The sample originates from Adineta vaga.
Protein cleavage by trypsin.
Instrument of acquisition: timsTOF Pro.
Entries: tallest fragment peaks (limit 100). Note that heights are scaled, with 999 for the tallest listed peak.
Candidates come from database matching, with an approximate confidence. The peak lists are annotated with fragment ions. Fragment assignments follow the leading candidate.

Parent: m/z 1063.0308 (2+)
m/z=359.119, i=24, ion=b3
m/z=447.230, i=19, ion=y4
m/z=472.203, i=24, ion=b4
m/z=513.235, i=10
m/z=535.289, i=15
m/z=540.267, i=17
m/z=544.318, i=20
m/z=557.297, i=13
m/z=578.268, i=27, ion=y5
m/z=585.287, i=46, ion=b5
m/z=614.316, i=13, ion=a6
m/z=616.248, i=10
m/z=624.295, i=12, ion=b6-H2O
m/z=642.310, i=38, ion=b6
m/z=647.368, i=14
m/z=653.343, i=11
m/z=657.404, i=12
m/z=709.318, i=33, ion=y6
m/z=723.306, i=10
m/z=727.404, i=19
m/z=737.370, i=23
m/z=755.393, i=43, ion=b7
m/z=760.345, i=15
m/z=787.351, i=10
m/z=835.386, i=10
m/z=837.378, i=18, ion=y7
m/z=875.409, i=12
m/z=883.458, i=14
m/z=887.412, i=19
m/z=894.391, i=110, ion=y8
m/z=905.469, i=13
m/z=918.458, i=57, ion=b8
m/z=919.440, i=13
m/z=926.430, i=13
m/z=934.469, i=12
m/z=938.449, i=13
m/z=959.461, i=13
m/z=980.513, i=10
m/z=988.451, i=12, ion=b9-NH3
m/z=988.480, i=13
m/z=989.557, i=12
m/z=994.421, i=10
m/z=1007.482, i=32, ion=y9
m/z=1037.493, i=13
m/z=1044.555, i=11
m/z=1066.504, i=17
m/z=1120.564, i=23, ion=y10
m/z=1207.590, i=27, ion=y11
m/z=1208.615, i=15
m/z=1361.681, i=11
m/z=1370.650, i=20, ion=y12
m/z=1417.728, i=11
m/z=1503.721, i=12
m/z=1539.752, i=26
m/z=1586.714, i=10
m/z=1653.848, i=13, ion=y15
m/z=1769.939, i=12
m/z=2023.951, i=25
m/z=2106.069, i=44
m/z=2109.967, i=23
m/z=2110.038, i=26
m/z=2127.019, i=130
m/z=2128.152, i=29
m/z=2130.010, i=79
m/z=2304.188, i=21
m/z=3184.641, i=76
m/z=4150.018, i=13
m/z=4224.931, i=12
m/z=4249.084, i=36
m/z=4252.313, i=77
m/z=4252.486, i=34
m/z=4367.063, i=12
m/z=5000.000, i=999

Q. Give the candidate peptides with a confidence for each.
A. DDQLLGLYSILGQMMNASR (high, 99%)

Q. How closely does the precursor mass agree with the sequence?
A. Using the theoretical m/z of 1063.0245, one obtains an error of +6.0 ppm.